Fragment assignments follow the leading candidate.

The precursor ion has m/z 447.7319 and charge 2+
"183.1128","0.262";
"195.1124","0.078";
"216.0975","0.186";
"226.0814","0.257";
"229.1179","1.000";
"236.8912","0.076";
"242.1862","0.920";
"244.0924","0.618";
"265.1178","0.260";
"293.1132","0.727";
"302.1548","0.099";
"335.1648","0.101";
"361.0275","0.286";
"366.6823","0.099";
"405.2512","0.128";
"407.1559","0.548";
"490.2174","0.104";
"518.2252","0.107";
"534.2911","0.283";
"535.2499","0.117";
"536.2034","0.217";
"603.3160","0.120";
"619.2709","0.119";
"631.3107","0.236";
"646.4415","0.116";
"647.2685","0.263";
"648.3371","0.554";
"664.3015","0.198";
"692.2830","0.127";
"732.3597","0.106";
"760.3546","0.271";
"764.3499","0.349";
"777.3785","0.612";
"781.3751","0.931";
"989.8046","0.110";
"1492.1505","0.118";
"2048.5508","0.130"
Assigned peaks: 490.2174: y4 | 781.3751: y6 | 242.1862: b2 | 405.2512: b3 | 534.2911: b4 | 648.3371: b5 | 777.3785: b6 | 229.1179: y2-H2O | 764.3499: y6-NH3 | 631.3107: b5-NH3 | 760.3546: b6-NH3 | 216.0975: internal EN-CO | 226.0814: internal EN-H2O | 244.0924: internal EN | 265.1178: internal YE-CO | 293.1132: internal YE | 407.1559: internal YEN | 535.2499: internal KYEN | 536.2034: internal YENE
Putative IDs:
* LKYENEV: confident, 99%
Modifications: none; Calculated mass: 893.4494 Da; Backbone bonds with an ion: 6 of 6; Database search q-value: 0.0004; Protein match: Keratin, type I cytoskeletal 10 (KRT10, P13645); Residues: 236-242; Neutral mass: 893.449 Da; Peptide ends: one end was not made by the enzyme

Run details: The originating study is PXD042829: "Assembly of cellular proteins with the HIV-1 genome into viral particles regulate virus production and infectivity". Species: Homo sapiens. Sample conditions: strain: SupT1; material: virion RNA interactome capture eluate (oligo(dT) capture of purified viral particles). Protease used: trypsin. Mass spectrometer used: Q Exactive. Where isotope peaks gave a fragment's charge, it was converted to its singly charged m/z.